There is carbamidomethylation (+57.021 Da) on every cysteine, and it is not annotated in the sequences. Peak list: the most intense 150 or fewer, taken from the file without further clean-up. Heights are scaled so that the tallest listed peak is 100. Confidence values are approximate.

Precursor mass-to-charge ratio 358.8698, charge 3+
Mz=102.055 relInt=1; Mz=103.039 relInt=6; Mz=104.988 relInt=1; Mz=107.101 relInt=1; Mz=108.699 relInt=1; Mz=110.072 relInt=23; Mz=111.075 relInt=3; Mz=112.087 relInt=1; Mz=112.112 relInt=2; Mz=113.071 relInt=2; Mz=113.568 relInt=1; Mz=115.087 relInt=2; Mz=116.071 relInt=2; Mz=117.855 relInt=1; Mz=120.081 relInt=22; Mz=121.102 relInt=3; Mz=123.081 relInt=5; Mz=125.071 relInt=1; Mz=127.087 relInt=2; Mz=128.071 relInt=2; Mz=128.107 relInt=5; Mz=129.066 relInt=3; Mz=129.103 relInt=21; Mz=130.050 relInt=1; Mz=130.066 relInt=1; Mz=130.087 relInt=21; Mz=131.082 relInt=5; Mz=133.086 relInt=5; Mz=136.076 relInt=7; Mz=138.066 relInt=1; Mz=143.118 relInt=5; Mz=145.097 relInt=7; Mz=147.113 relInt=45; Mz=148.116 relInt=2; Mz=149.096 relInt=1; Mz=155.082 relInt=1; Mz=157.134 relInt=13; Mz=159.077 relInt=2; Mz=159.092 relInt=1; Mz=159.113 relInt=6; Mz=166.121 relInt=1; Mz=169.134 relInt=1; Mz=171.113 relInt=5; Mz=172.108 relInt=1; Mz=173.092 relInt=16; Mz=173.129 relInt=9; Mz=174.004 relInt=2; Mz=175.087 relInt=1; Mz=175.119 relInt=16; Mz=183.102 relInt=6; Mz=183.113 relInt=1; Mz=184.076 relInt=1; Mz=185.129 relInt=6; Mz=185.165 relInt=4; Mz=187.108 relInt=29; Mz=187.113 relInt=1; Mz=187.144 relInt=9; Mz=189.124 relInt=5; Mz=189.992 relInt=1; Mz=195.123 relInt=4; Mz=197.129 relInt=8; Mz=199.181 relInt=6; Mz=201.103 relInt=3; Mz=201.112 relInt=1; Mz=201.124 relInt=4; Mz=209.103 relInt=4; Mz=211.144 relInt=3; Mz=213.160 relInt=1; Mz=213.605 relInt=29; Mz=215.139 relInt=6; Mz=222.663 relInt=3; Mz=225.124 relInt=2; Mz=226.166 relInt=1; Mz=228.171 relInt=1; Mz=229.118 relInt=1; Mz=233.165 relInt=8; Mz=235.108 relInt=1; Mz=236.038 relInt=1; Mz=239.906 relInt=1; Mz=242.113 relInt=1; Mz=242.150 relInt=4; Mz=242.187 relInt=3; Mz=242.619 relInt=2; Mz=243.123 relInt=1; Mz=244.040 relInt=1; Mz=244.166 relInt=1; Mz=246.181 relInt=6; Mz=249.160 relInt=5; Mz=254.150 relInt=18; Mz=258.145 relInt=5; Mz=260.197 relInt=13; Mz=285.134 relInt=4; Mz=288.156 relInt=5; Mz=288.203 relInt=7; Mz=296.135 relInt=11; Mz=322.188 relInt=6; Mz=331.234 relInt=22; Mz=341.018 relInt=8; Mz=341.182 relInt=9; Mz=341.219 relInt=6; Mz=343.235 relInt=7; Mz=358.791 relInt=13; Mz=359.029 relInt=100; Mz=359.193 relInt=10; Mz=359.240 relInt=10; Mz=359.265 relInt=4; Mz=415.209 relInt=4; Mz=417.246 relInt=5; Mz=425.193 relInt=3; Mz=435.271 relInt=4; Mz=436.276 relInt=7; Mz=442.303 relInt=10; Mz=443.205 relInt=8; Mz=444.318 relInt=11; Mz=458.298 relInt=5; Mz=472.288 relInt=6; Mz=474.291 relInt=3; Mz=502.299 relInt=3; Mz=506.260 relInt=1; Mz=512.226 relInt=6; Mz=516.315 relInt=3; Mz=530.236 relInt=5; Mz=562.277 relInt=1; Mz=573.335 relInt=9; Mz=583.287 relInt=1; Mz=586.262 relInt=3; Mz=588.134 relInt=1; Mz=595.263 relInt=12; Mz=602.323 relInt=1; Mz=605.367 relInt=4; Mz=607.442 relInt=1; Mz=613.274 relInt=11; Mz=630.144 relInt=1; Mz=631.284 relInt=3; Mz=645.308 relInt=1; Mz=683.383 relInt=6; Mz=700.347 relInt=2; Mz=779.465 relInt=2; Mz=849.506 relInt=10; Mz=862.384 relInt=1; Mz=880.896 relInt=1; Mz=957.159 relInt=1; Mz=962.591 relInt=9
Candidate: SAHFSTLAIK
Match confidence: 0.99
PTMs: none
Cleavages seen: 8 of 9
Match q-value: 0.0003
From protein: UDP-N-acetylglucosamine--peptide N-acetylglucosaminyltransferase 110 kDa subunit (OGT, O15294)
Position in protein: 74-83
Precursor neutral mass: 1073.588 Da
Assigned peaks: H immonium at 110.072 | H immonium+i at 111.075 | F immonium at 120.081 | y1-H2O at 129.103 | y1-NH3 at 130.087 | a2 at 131.082 | y1 at 147.113 | y1+i at 148.116 | b2 at 159.077 | y3²⁺ at 166.121 | y4²⁺ at 222.663 | y2-H2O at 242.187 | y2 at 260.197 | b3 at 296.135 | y3 at 331.234 | a4 at 415.209 | b4-H2O at 425.193 | b4 at 443.205 | y4 at 444.318 | b5-H2O at 512.226 | b5 at 530.236 | b6-H2O at 613.274 | b6 at 631.284 | y7 at 779.465

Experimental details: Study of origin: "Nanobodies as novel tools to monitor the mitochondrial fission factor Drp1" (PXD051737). The sample derives from Homo sapiens. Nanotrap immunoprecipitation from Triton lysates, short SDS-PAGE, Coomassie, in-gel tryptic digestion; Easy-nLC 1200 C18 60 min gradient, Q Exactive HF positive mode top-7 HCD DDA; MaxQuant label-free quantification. Sample details: strain: HEK293; material: cell lysate pull-down (bound fraction); extract: nanotrap immunoprecipitation. Protease used: trypsin. Mass spectrometer used: Q Exactive HF. Fragment m/z values are singly charged equivalents where a charge could be assigned, and as recorded otherwise.